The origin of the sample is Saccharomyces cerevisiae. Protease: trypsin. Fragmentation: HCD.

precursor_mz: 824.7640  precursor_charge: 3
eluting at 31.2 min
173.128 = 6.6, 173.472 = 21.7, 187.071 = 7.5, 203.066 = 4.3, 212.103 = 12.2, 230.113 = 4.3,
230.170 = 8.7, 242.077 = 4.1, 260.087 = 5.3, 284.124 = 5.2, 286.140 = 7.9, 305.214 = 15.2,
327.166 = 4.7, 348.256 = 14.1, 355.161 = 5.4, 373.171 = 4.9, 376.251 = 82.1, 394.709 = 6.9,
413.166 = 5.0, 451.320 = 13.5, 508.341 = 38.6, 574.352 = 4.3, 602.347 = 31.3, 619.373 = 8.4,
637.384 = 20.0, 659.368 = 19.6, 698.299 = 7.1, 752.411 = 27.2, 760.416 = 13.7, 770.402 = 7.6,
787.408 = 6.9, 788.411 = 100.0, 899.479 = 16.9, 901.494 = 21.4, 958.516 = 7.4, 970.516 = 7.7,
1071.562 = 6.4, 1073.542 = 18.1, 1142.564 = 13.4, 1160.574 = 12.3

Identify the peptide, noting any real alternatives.
(itraq8)-APEGELGDSLQTAFDEGK(itraq8) 99%

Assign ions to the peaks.
int(EG) 187.07; int(DS) 203.07; int(QT-H2O) 212.10; int(QT) 230.11; int(GDS-H2O) 242.08; int(GDS) 260.09; int(PEG) 284.12; int(LGD) 286.14; tag ion 305.21; a1 348.26; int(LGDS) 373.17; b1 376.25; int(PEGE) 413.17; y1 451.32; y2 508.34; a3 574.35; b3 602.35; y3-H2O 619.37; y3 637.38; b4 659.37; y4 752.41; a5 760.42; b5-H2O 770.40; b5 788.41; y5 899.48; b6 901.49; b7 958.52; y6 970.52; y7 1071.56; b8 1073.54; b9-H2O 1142.56; b9 1160.57

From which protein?
Eukaryotic translation initiation factor 5A-1 (HYP2, P23301), residues 115 to 132.

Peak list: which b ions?
b1, b3, b4, b5, b6, b7, b8 and b9.